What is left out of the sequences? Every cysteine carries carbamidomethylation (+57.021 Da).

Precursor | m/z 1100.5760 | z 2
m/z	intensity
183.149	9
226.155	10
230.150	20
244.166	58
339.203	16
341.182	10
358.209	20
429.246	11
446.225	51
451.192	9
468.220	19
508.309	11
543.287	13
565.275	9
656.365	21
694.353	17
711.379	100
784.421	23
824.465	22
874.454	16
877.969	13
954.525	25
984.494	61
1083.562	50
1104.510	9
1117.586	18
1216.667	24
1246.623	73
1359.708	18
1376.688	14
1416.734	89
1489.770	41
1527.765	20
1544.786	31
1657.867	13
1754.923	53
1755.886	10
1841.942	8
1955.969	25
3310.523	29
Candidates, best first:
* TKTDPIQGLYVCLPANANPK, 0.99
Modifications: only the fixed ones
Calculated monoisotopic mass: 2199.1358 Da
Intensity explained: 87%
Organism: Sordaria macrospora
Observed mass: 2199.137 Da
Order taken from the database: T1-K2, T3-D4, P5-I6, P14-A15, P19-K20
Annotated peaks: 226.155 y2-H2O; 230.150 b2; 244.166 y2; 339.203 PIQ internal; 341.182 y3-NH3; 358.209 y3; 429.246 y4; 446.225 b4; 468.220 PANAN internal; 565.275 PANANP internal; 656.365 b6; 694.353 y7-NH3; 711.379 y7; 784.421 b7; 824.465 y8; 877.969 y16++; 954.525 b9; 984.494 y9; 1083.562 y10; 1117.586 b10; 1216.667 b11; 1246.623 y11; 1359.708 y12; 1376.688 b12; 1416.734 y13; 1489.770 b13; 1527.765 y14-NH3; 1544.786 y14; 1657.867 b15; 1754.923 y16

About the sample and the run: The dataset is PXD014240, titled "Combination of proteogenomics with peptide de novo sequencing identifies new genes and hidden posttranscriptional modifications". Species sampled: Sordaria macrospora. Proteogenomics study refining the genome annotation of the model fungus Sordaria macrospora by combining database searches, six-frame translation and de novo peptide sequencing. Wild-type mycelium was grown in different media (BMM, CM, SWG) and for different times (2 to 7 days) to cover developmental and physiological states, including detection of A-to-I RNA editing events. Conditions of this sample: strain: R19027 (wild type); genotype: wild type; genome: PRJNA391581; material: mycelium; time: 7 days; medium: BMM liquid medium; method: trypsin digestion, pH 8. Proteolysis: trypsin.